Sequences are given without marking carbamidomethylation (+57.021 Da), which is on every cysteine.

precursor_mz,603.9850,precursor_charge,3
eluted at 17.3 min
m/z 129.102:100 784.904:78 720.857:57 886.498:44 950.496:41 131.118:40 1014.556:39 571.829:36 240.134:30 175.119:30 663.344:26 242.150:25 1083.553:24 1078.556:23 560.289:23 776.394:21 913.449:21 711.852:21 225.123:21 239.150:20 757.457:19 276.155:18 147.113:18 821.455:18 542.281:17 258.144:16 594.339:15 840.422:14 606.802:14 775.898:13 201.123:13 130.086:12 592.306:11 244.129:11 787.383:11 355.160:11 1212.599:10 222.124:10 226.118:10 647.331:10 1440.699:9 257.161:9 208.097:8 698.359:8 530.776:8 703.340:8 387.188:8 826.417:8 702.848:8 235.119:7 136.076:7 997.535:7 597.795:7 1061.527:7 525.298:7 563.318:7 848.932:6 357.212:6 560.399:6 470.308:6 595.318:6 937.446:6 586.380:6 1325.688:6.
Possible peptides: {"LQKDLEGLSQRHEEK": "99%"}
Theoretical neutral mass: 1808.9381 Da
Precursor mass error: -2.7 ppm
Backbone bonds with an ion: 11 of 14
Species: Homo sapiens
Measured neutral mass: 1808.933 Da
Labelled peaks:
129.102	y1-18
130.086	y1-17
147.113	y1
201.123	internal-LS
225.123	b2-17
242.150	b2
244.129	internal-KD
257.161	internal-QK
258.144	y2-18
276.155	y2
357.212	internal-KDL
387.188	y3-18
542.281	y9^2
597.795	y10-18^2
606.802	y10^2
663.344	y11^2
698.359	y5
711.852	y12-18^2
720.857	y12^2
775.898	y13-18^2
776.394	y13-17^2
784.904	y13^2
826.417	y6
840.422	y14-17^2
848.932	y14^2
913.449	y7
1083.553	y9
1212.599	y10
1325.688	y11
1440.699	y12

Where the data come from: This sample is of Homo sapiens origin. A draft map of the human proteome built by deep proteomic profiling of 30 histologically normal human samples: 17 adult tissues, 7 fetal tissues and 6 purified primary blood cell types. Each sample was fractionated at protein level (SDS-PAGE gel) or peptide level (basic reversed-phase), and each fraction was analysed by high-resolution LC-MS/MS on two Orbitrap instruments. Conditions of this sample: clinical group: histologically normal; time: adult; material: natural killer cells; extract: basic reversed-phase peptide fractionation; method: basic reversed-phase fractionation, LTQ Orbitrap Elite; fraction: 25. Digested with trypsin. Fragmentation mode: HCD.